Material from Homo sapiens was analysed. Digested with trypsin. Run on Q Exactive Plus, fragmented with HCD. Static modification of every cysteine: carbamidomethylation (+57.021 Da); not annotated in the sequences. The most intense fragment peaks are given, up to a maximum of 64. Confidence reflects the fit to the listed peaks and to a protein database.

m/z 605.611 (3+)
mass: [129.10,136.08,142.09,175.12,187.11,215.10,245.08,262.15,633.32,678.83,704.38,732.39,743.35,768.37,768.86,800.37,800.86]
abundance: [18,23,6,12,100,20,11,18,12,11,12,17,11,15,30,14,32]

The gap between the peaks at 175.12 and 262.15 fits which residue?
A gap of 87.03 fits serine (S), residue mass 87.03.

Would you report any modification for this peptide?
Yes, modified as follows: oxidation on M7 and deamidation on N8.

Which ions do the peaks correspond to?
175.12: y(1) +R; 262.15: y(2) +S; 633.32: y(5) +ELE; 732.39: y(6) +V; 678.83: y(11) 2+; 743.35: y(12) 2+ +E; 800.86: y(13) 2+ +D; 215.10: b(2) +DV; 768.86: y(13)-CH4SO 2+; 187.11: a(2); 245.08: internal DE; 136.08: imm(Y)

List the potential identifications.
1) DVDEAYM[+15.9949]N[+0.9840]KVELESR (0.95)

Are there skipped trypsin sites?
Yes, 1; the enzyme did not cut after K9.

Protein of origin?
Keratin, type II cytoskeletal 8 (KRT8, P05787), residues 199 to 213.

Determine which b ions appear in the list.
b2.